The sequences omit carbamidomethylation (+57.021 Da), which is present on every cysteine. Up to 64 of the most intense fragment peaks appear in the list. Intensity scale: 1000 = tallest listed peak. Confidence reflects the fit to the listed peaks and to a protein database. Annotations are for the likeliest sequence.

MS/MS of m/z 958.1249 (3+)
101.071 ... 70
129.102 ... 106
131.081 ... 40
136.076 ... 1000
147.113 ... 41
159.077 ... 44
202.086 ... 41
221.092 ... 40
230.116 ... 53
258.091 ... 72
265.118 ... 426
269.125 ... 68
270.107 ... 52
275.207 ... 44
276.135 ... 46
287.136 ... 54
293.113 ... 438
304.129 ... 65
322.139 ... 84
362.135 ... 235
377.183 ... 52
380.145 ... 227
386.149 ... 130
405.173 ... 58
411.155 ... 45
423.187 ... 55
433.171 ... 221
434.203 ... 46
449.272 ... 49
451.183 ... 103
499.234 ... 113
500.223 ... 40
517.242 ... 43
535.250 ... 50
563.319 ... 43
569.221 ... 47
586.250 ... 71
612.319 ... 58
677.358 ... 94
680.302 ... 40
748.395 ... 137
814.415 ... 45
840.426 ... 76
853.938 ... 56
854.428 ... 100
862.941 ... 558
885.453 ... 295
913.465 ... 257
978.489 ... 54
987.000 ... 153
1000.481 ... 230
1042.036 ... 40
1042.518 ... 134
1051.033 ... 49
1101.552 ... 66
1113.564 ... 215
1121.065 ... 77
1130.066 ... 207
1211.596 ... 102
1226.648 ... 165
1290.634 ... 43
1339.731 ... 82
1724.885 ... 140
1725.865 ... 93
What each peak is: 147.113: y1 | 275.207: y2 | 449.272: y4 | 563.319: y5 | 677.358: y6 | 748.395: y7 | 885.453: y8 | 1000.481: y9 | 1113.564: y10 | 1226.648: y11 | 1339.731: y12 | 814.415: y14 2+ | 1724.885: y15 | 862.941: y15 2+ | 913.465: y16 2+ | 987.000: y17 2+ | 1051.033: y18 2+ | 1101.552: y19 2+ | 1130.066: y20 2+ | 1211.596: y21 2+ | 1290.634: y23 2+ | 293.113: b2 | 380.145: b3 | 451.183: b4 | 129.102: y1-H2O | 853.938: y15-H2O 2+ | 854.428: y15-NH3 2+ | 978.489: y17-NH3 2+ | 1042.518: y18-NH3 2+ | 1121.065: y20-H2O 2+ | 362.135: b3-H2O | 433.171: b4-H2O | 265.118: a2 | 423.187: a4 | 131.081: SA-CO internal | 159.077: SA internal | 221.092: YG internal | 258.091: PC internal | 269.125: GTQ-H2O internal | 276.135: QF internal | 287.136: GTQ internal | 304.129: SAY-H2O internal | 322.139: SAY internal | 377.183: TQF internal | 386.149: PCQ internal | 434.203: GTQF internal | 499.234: PCQL internal | 612.319: PCQLL internal | 101.071: imm. Q | 136.076: imm. Y
First choice: YESAYGTQFTPCQLLLDHANNSSKK
Est. probability: 0.99
Modifications: only the fixed ones | Formula: C125H190N34O42S | Error: +1.1 ppm | Explained intensity: 91% | Bonds covered: 21 of 24 | Protein: Trifunctional enzyme subunit alpha, mitochondrial (Hadha, Q8BMS1) | Precursor neutral mass: 2871.353 Da

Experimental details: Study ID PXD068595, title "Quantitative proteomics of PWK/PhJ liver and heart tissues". Sample organism: Mus musculus. Conditions of this sample: strain: PWK/PhJ; material: heart. Enzymatic digestion was performed using trypsin. These are HCD spectra acquired on Orbitrap Exploris 480.